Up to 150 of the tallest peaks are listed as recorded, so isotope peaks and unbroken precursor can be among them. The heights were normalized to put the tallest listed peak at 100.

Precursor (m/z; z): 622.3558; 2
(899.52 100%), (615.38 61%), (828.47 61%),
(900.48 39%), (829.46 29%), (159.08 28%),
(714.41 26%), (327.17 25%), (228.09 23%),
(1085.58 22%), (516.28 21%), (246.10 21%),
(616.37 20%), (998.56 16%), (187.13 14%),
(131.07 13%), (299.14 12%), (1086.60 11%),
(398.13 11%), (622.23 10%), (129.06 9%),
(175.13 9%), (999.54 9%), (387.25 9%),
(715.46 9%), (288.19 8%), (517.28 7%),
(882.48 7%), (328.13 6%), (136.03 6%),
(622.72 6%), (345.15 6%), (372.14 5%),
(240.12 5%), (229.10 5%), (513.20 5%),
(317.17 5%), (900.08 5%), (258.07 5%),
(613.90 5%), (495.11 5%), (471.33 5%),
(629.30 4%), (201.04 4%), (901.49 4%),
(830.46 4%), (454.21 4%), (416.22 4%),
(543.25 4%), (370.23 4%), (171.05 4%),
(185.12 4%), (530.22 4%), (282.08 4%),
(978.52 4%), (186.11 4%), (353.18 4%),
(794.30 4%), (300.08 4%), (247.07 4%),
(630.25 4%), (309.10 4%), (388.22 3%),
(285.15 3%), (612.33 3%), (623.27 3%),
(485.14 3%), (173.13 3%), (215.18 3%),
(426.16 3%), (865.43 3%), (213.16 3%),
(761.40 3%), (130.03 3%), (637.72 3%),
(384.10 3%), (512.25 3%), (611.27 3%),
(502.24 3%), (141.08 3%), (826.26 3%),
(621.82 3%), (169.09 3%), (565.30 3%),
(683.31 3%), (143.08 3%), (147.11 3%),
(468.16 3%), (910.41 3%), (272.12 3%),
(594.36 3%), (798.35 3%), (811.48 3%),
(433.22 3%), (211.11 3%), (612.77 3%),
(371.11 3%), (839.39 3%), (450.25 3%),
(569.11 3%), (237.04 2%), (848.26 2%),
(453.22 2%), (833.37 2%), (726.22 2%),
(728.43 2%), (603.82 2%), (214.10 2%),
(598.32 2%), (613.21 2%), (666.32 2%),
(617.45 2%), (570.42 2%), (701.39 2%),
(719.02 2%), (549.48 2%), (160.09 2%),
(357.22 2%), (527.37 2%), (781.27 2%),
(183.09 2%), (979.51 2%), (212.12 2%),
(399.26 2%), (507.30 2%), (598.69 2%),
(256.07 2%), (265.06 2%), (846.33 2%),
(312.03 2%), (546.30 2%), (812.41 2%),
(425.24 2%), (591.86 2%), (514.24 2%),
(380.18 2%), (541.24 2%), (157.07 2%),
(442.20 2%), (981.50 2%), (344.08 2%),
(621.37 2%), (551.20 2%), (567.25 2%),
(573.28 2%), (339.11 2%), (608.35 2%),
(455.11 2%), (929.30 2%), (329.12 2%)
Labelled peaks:
| m/z | ion |
|---|---|
| 175.13 | y(1) |
| 288.19 | y(2) |
| 387.25 | y(3) |
| 516.28 | y(4) |
| 615.38 | y(5) |
| 714.41 | y(6) |
| 828.47 | y(7) |
| 899.52 | y(8) |
| 998.56 | y(9) |
| 1085.58 | y(10) |
| 159.08 | b(2) |
| 246.10 | b(3) |
| 345.15 | b(4) |
| 416.22 | b(5) |
| 530.22 | b(6) |
| 629.30 | b(7) |
| 728.43 | b(8) |
| 157.07 | y(1)-18 |
| 370.23 | y(3)-17 |
| 598.32 | y(5)-17 |
| 811.48 | y(7)-17 |
| 141.08 | b(2)-18 |
| 228.09 | b(3)-18 |
| 327.17 | b(4)-18 |
| 398.13 | b(5)-18 |
| 512.25 | b(6)-18 |
| 513.20 | b(6)-17 |
| 611.27 | b(7)-18 |
| 612.33 | b(7)-17 |
| 839.39 | b(9)-18 |
| 131.07 | a(2) |
| 317.17 | a(4) |
| 399.26 | b(5)-18+i |
| 514.24 | b(6)-17+i |
| 517.28 | y(4)+i |
| 616.37 | y(5)+i |
| 715.46 | y(6)+i |
| 829.46 | y(7)+i |
| 999.54 | y(9)+i |
| 1086.60 | y(10)+i |
ID: SASVANVVEVLR
Est. probability: 0.99
PTMs: none
Explained intensity: 60%
Bond coverage: 10 of 11
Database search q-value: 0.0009
Neutral mass: 1242.697 Da

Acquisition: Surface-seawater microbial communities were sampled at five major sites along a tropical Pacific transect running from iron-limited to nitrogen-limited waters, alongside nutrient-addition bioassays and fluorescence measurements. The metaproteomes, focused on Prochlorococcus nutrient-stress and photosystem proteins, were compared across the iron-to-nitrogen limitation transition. The sample: organism: marine plankton community; material: filtered near-surface seawater particles. The proteins had been digested by trypsin. The spectra come from Orbitrap Fusion, and fragmentation was by HCD. The fragment scans are low resolution (about ±0.5 m/z).